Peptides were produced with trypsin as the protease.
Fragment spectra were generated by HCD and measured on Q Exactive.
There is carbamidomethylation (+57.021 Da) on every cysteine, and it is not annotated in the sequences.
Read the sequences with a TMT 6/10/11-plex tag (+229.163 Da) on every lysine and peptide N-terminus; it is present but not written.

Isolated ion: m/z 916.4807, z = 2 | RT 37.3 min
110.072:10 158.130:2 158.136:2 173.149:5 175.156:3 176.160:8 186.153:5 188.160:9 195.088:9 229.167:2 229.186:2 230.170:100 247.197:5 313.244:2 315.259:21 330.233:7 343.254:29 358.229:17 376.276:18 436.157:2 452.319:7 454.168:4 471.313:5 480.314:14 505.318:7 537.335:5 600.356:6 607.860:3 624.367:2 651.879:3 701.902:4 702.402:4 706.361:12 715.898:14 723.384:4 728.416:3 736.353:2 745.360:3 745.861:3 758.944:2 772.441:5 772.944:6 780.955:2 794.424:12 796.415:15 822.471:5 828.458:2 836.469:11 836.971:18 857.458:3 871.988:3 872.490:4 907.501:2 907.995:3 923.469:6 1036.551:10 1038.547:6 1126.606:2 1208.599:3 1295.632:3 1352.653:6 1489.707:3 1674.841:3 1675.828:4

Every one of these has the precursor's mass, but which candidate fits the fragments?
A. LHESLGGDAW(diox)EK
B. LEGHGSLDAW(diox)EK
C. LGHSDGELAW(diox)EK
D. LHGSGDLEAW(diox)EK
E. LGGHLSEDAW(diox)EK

D fits best.

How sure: probable, 90%
Peak assignments:
| m/z | ion |
|---|---|
| 110.072 | immonium H |
| 230.170 | intact tag |
| 315.259 | a1 |
| 343.254 | b1 |
| 376.276 | y1 |
| 452.319 | a2 |
| 480.314 | b2 |
| 505.318 | y2 |
| 537.335 | b3 |
| 624.367 | b4 |
| 706.361 | y3-NH3 |
| 723.384 | y3 |
| 736.353 | y11-H2O++ |
| 745.360 | y11++ |
| 745.861 | y11++ isotope |
| 794.424 | y4 |
| 796.415 | b6 |
| 923.469 | y5 |
| 1036.551 | y6 |
| 1038.547 | b8 |
| 1208.599 | y8 |
| 1295.632 | y9 |
| 1352.653 | y10 |
| 1489.707 | y11 |